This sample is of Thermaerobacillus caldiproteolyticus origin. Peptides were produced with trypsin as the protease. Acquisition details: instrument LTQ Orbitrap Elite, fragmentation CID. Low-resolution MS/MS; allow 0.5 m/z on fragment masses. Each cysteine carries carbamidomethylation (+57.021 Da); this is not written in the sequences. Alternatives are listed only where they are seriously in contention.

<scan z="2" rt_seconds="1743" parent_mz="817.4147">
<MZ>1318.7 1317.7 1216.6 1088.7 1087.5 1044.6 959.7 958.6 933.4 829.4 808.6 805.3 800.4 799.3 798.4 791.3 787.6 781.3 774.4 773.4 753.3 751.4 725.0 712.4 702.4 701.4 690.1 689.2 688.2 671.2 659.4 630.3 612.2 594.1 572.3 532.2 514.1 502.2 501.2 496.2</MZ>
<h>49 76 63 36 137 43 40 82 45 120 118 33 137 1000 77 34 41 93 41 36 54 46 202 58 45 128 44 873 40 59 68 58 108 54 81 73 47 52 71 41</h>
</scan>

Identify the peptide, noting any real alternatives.
- GKMTEEEKEQVLGR: near certain

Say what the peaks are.
725.0	y12(2+)
1087.5	y9
701.4	y6
829.4	y7
808.6	parent-H2O(2+)
958.6	y8
572.3	y5
1317.7	y11
1216.6	y10
1318.7	y11 M+1
933.4	b8
702.4	y6 M+1
1044.6	b9-H2O
959.7	y8 M+1
1088.7	y9 M+1
805.3	b7

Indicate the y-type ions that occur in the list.
y5, y6, y7, y8, y9, y10, y11 and y12.